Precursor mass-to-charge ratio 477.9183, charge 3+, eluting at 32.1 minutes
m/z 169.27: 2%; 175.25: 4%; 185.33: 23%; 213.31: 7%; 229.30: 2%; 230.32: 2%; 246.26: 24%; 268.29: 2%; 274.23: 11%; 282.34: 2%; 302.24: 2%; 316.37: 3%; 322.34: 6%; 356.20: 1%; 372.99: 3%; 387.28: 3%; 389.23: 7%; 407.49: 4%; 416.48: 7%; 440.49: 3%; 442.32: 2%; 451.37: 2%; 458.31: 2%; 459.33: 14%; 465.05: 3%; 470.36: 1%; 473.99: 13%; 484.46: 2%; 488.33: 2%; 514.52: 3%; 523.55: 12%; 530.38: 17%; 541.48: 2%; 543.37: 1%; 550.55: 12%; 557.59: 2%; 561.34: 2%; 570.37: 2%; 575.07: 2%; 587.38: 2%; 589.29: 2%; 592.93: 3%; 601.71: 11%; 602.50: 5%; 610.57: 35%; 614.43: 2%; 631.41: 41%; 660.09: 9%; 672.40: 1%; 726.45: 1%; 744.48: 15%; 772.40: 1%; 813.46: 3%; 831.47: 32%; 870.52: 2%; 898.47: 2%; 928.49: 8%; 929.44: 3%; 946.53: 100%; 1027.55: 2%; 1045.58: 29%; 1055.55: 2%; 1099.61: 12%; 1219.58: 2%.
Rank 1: LLC(cam)VDSLTAHFR [0.98]
PTMs: carbamidomethylation on C3
Monoisotopic mass: 1430.7340 Da
Intensity explained: 58%
Measured neutral mass: 1430.733 Da
Order not fixed by the main ion series: L2-C3
Ion assignments: y1 (175.25); y2 (322.34); y6++ (372.99); b3 (387.28); y7-H2O++ (407.49); y7++ (416.48); y3 (459.33); y8++ (473.99); y9-H2O++ (514.52); y9++ (523.55); y4 (530.38); y5-NH3 (614.43); y5 (631.41); y11++ (660.09); y6 (744.48); y7 (831.47); y8 (946.53); y9 (1045.58)

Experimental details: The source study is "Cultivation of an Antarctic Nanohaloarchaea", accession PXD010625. Conditions of this sample: run type: fraction series; organism: Candidatus Nanohaloarchaeum antarcticus with Halorubrum lacusprofundi (enrichment co-culture); material: cells (whole cell protein extract); extract: SDS-PAGE gel slice, in-gel trypsin digest; fraction: gel slice below 52 kDa. The digestion used trypsin. Recorded on Orbitrap Fusion Lumos. MS2 resolution: low (0.5 m/z tolerance).